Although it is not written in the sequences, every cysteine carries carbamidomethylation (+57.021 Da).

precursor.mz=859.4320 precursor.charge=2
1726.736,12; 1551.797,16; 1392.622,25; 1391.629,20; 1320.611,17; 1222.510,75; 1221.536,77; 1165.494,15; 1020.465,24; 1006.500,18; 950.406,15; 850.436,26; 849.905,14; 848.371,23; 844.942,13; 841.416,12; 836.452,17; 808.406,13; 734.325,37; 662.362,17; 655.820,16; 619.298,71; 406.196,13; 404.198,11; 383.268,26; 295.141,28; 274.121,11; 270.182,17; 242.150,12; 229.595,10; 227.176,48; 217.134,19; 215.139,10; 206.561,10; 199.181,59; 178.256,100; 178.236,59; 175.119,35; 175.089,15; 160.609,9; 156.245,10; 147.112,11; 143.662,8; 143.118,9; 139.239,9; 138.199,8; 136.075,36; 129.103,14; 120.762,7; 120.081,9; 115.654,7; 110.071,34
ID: LIVGIGGSATN(deam)DGGAGMAR, fair
Neutral mass: 1716.849 Da
Peak labels: 175.119 = y1, 199.181 = a2, 227.176 = b2, 270.182 = internal IVG, 383.268 = b4, 619.298 = y7, 734.325 = y8, 850.436 = precursor-H2O++, 950.406 = y10, 1165.494 = y13, 1222.510 = y14, 1392.622 = y16

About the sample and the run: The specimen is from Moorella thermoacetica ATCC 39073. The sample: strain: ATCC 39073. Enzyme: trypsin. Acquisition: HCD on Orbitrap Fusion Lumos.